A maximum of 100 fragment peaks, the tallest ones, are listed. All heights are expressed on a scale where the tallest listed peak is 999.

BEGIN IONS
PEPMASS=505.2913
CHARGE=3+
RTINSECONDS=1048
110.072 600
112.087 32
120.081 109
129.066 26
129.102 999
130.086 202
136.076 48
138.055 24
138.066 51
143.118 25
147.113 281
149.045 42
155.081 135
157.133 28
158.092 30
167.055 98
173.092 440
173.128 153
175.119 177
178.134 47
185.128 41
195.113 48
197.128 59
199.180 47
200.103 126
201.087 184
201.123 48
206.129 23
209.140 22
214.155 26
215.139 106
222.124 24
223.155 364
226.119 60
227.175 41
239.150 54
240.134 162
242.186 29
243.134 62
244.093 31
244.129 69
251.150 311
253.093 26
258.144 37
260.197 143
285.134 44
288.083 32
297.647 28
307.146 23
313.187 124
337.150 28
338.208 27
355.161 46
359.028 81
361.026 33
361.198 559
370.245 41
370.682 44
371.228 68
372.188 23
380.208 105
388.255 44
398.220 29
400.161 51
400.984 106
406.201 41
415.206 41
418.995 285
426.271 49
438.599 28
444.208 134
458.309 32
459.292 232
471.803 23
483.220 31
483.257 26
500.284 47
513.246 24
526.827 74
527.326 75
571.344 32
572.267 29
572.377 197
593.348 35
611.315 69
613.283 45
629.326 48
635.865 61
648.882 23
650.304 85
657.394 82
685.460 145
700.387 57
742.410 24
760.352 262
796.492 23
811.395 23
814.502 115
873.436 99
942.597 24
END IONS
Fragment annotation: 129.102 = y1-18; 130.086 = y1-17; 147.113 = y1; 173.092 = a2; 201.087 = b2; 242.186 = y2-18; 260.197 = y2; 313.187 = int LAQ; 370.245 = y3-18; 371.228 = y3-17; 372.188 = int KDQ; 388.255 = y3; 406.201 = b7-18^2; 415.206 = b7^2; 426.271 = int LLAQ; 438.599 = y11^3; 444.208 = b4; 459.292 = y4; 471.803 = y8^2; 500.284 = int KDQK; 526.827 = y9-18^2; 527.326 = y9-18^2 13C; 572.267 = b5; 572.377 = y5; 593.348 = y10^2; 648.882 = y11-17^2; 657.394 = y11^2; 685.460 = y6; 796.492 = y7-18; 811.395 = b7-18; 814.502 = y7; 942.597 = y8
Suggested sequence: AEKDQKELLAQIK [99%]
Mods: none
Chemical formula: C66H116N18O22
Precursor mass error: +0.6 ppm
Cleavages seen: 11 of 12
Source protein: Nucleoprotein/polynucleotide-associated enzyme (VSAL_II0776, B6ES45)
Protein positions: 61-73
Protein's organism: Aliivibrio salmonicida
Observed mass: 1512.852 Da
Residues the ladder does not order: A1-E2

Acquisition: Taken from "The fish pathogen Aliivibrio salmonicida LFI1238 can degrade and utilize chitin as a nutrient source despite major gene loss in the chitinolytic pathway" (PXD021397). The sample was sourced from Aliivibrio salmonicida LFI1238. Sample conditions: strain: LFI1238; medium: minimal medium with 1% beta-chitin as sole carbon source; time: mid-exponential phase. Proteolytic enzyme: trypsin. Fragmentation by HCD; spectra measured on Q Exactive.